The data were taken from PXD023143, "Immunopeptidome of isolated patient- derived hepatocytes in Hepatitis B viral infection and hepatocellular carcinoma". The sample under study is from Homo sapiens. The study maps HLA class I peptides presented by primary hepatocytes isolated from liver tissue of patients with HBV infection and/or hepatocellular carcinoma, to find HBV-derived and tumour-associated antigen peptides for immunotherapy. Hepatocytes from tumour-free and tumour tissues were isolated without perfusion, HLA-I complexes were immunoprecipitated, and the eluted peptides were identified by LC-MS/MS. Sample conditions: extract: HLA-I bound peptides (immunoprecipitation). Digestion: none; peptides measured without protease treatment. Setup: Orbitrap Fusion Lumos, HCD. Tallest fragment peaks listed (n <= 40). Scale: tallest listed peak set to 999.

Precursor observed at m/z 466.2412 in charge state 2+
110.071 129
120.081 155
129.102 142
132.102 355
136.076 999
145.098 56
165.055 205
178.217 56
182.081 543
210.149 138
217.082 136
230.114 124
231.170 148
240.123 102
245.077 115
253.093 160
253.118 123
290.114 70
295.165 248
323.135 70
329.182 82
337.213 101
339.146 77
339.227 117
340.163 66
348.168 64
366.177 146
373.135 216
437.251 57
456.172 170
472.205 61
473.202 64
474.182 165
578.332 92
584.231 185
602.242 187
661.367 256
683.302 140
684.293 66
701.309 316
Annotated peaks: y1 +L at 132.10; y2 +V at 231.17; b2 +DE at 245.08; b3 +Q at 373.14; b4 +T at 474.18; b5 +Q at 602.24; b6 +V at 701.31; b4-H2O at 456.17; b5-H2O at 584.23; b6-H2O at 683.30; a2 at 217.08; TQV internal at 329.18
Top candidate: DEQTQVVL
ID confidence: 60%
Other contenders: DEQTQVVI 35%
Mass alone cannot separate the I and L versions.